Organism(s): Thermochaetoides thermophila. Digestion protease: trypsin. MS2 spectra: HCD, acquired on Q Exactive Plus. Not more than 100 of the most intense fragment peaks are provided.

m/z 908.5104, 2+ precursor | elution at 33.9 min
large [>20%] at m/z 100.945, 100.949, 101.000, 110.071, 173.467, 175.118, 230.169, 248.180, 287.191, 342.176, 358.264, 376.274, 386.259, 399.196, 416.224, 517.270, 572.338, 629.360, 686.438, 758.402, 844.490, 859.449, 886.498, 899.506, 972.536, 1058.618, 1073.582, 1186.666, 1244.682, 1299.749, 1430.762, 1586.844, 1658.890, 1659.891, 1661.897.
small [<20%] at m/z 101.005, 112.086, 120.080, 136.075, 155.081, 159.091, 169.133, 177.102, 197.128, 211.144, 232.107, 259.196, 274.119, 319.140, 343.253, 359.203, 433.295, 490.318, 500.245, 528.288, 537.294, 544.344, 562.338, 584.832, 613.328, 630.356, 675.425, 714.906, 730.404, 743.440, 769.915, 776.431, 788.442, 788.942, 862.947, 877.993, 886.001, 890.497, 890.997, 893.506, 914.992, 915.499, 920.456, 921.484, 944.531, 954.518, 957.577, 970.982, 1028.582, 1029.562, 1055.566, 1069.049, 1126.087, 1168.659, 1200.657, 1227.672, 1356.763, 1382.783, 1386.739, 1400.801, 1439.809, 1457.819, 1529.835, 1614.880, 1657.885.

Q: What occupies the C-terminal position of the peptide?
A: Arginine, written R.

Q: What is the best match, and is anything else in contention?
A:
  (+229.16)-GVWGETLTLLTGPSR (0.99)

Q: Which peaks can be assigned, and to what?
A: immonium R-NH3 at 112.086, int GP at 155.081, immonium W at 159.091, y1 at 175.118, whole tag at 230.169, a1 at 259.196, b1 at 287.191, y3-NH3 at 342.176, a2 at 358.264, y3 at 359.203, b2 at 386.259, y4-NH3 at 399.196, y4 at 416.224, y5-NH3 at 500.245, y5 at 517.270, a3 at 544.344, b3 at 572.338, y6-NH3 at 613.328, b4 at 629.360, y6 at 630.356, a5 at 730.404, y7 at 743.440, b5 at 758.402, y8 at 844.490, b6 at 859.449, p-H2O++ at 899.506, b7-H2O at 954.518, y9 at 957.577, b7 at 972.536, b8-H2O at 1055.566, y10 at 1058.618, b8 at 1073.582, b9-H2O at 1168.659, b9 at 1186.666, y12 at 1244.682, b10 at 1299.749, b11-H2O at 1382.783, b11 at 1400.801, y13 at 1430.762, b12-H2O at 1439.809, b12 at 1457.819, y14 at 1529.835

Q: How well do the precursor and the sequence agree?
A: Using the theoretical m/z of 908.5119, one obtains an error of -1.7 ppm.

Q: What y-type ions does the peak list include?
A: y1, y3, y4, y5, y6, y7, y8, y9, y10, y12, y13 and y14.